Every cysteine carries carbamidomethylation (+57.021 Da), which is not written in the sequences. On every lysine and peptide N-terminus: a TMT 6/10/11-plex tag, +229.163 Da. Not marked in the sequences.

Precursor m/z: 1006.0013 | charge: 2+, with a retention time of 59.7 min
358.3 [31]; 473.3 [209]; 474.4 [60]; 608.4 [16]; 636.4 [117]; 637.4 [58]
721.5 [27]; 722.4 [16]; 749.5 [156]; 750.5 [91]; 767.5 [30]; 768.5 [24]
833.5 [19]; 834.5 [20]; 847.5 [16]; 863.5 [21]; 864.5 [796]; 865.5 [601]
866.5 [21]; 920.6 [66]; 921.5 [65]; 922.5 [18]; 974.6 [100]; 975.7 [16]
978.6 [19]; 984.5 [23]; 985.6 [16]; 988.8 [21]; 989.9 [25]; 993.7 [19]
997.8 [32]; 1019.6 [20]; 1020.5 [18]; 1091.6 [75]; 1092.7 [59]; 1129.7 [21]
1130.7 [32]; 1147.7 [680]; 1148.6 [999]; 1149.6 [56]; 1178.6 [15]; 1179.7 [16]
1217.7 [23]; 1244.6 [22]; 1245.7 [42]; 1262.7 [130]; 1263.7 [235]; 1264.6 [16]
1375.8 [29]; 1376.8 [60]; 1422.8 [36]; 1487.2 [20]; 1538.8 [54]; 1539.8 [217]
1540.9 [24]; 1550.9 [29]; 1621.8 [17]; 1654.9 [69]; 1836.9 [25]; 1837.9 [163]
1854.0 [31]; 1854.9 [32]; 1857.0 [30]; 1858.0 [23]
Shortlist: {"QDYLN(+0.98)GAVSGSVQATDR": 0.99}
Formula: C81[13C]4H136N23[15N]O32
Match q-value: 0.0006
Source protein: Ubiquitin-conjugating enzyme E2 Q1 (UBE2Q1, Q7Z7E8)
Position in protein: 239-255
Organism: Homo sapiens
Measured neutral mass: 2009.988 Da
Residues whose order the peaks leave open: G10-D16
Assigned peaks:
358.3,b1
473.3,b2
474.4,b2 13C
608.4,a3
636.4,b3
637.4,b3 13C
721.5,a4
749.5,b4
750.5,b4 13C
833.5,y8
847.5,b5-NH3
864.5,b5
920.6,y9
921.5,b6
922.5,b6 13C
974.6,b7-H2O
1019.6,y10
1091.6,b8
1092.7,b8 13C
1129.7,y12-H2O
1130.7,y12-NH3
1147.7,y12
1178.6,b9
1217.7,b10-H2O
1245.7,y13-NH3
1262.7,y13
1375.8,y14
1538.8,y15
1836.9,b16

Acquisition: The sample material stems from Homo sapiens. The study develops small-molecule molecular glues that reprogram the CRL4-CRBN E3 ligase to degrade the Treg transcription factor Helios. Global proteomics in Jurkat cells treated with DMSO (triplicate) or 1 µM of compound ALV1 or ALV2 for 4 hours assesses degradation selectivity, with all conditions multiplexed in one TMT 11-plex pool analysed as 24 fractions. The sample: run type: fraction series; strain: Jurkat; material: cells; health: T-cell acute lymphoblastic leukemia cell line; time: 4 hours; tmt channels: vehicle (DMSO) x3, ALV1 1 µM, ALV2 1 µM; fraction: 20. Digestion protease: trypsin. Fragmentation was carried out by CID, with Orbitrap Fusion Lumos as the instrument. Fragment masses are of low resolution, good to about 0.5 m/z.